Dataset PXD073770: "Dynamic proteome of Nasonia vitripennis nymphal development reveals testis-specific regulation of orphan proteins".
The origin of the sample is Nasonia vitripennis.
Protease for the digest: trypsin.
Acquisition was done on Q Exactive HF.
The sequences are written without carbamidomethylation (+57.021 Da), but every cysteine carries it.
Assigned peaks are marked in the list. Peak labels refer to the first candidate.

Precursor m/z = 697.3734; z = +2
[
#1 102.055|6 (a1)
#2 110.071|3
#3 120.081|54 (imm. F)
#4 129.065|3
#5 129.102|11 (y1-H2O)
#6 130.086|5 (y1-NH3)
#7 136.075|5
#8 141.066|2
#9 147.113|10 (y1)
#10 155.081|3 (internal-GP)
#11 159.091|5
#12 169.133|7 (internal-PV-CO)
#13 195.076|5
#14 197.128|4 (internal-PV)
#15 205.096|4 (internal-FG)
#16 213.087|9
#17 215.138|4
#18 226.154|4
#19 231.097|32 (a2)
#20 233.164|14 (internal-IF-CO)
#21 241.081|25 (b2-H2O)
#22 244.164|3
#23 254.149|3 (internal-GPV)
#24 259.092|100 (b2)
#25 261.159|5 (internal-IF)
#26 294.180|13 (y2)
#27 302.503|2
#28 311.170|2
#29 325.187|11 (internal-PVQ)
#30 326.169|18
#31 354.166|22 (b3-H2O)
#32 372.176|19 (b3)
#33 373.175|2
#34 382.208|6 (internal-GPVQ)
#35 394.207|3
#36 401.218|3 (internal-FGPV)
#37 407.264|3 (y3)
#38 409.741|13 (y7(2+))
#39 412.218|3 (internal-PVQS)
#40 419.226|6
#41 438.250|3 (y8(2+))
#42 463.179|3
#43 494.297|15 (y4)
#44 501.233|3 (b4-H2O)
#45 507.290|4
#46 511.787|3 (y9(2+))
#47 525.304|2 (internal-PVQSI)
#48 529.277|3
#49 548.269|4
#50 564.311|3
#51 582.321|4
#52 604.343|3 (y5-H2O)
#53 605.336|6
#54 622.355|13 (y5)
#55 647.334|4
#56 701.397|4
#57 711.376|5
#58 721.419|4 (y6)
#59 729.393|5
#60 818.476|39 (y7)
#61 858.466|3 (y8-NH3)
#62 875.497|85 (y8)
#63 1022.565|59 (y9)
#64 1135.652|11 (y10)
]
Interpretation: EEIFGPVQSIFK
Match confidence: 99%
Mods: none
Chemical formula: C66H100N14O19
Calculated monoisotopic mass: 1392.7289 Da
Error: +2.4 ppm
Bonds covered: 10 of 11
Measured neutral mass: 1392.732 Da
Residues whose order the peaks leave open: none